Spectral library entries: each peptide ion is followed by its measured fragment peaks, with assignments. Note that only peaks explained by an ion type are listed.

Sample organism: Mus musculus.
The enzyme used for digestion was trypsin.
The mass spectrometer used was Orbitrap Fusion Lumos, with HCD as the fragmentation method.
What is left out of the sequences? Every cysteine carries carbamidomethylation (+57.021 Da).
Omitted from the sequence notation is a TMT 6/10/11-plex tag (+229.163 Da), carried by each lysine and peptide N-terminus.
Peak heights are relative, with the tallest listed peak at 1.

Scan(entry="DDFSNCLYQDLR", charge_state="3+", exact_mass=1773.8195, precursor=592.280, m_z=[120.081,133.043,136.076,158.092,175.119,184.071,202.082,230.170,244.093,271.176,288.203,292.129,345.197,386.203,403.230,407.156,460.224,514.262,531.288,579.297,607.292,676.313,694.352,780.371,790.356,807.435,808.367,940.401,951.370,967.466,968.397], I=[0.27,0.14,0.37,0.06,0.27,0.07,0.08,0.15,0.05,0.07,1.00,0.05,0.09,0.05,0.15,0.09,0.88,0.13,0.33,0.11,0.65,0.30,0.97,0.13,0.08,0.36,0.52,0.23,0.06,0.15,0.22], ion=["imm. F","imm. C(cam)","imm. Y","y1-NH3","y1","int. SN-H2O","int. SN","tag ion","int. QD","y2-NH3","y2","int. YQ","b1","y3-NH3","y3","int. YQD","b2","y4-NH3","y4","a3","b3","b4-H2O","y5","a5","b5-H2O","y6","b5","a6","b6-NH3","y7","b6"])
Probability correct: 0.99

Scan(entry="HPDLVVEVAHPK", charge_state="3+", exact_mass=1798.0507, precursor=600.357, m_z=[209.103,213.087,229.118,230.170,290.158,305.698,326.171,332.703,339.235,346.700,367.229,376.276,382.237,396.235,425.240,445.769,473.329,510.291,579.309,610.387,681.424,692.393,791.461,890.530,891.532,909.537,1019.573,1118.639,1189.678], I=[0.05,0.04,0.04,0.38,0.11,0.05,0.04,0.03,0.06,0.18,0.23,0.34,0.05,0.15,0.05,0.06,1.00,0.06,0.15,0.08,0.06,0.18,0.20,0.08,0.08,0.03,0.12,0.04,0.05], ion=["int. AH","int. PD","int. DL","tag ion","b3^2+","y3^2+","int. PDL","y4-NH3^2+","a1","b4^2+","b1","y1","y5-NH3^2+","b5^2+","int. PDLV","b6^2+","y2","b7^2+","b3","y3","y4","b4","b5","b6","y6-H2O","y6","b7","b8","b9"])
Probability correct: 0.99